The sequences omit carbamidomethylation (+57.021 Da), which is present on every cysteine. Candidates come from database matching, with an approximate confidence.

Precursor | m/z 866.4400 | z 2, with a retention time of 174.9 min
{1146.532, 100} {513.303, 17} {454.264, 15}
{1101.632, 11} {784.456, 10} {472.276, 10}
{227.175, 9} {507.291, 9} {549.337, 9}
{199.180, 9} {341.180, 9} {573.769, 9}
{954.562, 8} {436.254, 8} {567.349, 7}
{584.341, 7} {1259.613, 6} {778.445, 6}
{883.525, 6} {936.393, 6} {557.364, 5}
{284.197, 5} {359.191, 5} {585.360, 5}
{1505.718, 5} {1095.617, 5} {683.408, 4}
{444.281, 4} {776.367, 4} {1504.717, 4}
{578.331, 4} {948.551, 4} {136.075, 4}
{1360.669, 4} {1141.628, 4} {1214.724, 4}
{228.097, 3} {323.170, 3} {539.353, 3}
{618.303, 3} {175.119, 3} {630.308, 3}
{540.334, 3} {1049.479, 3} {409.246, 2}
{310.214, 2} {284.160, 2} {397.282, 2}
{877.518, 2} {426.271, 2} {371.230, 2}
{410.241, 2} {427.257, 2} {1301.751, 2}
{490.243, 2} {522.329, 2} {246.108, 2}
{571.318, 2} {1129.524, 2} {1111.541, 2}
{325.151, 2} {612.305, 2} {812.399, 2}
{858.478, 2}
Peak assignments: 175.119 = y1, 490.243 = y3, 618.303 = y4, 776.367 = y6, 936.393 = y7, 1049.479 = y8, 1146.532 = y9, 573.769 = y9^2, 1259.613 = y10, 630.308 = y10^2, 1360.669 = y11, 1504.717 = y13, 227.175 = b2, 284.197 = b3, 371.230 = b4, 472.276 = b5, 585.360 = b6, 1129.524 = y9-17, 454.264 = b5-18, 567.349 = b6-18, 199.180 = a2, 444.281 = a5, 557.364 = a6, 228.097 = internal GST-18, 246.108 = internal GST, 359.191 = internal LGST, 1505.718 = y13+i
Rank 1: LLGSTIPLCSAQWER picked at isotope +1 [good, 90%]
Modifications: only the fixed ones
Elemental formula: C76H123N21O23S
Species: Homo sapiens
Order not shown by the fragments: S10-A11, W13-E14

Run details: The sample originates from Homo sapiens. Enzyme: trypsin. Method used for fragmentation: HCD.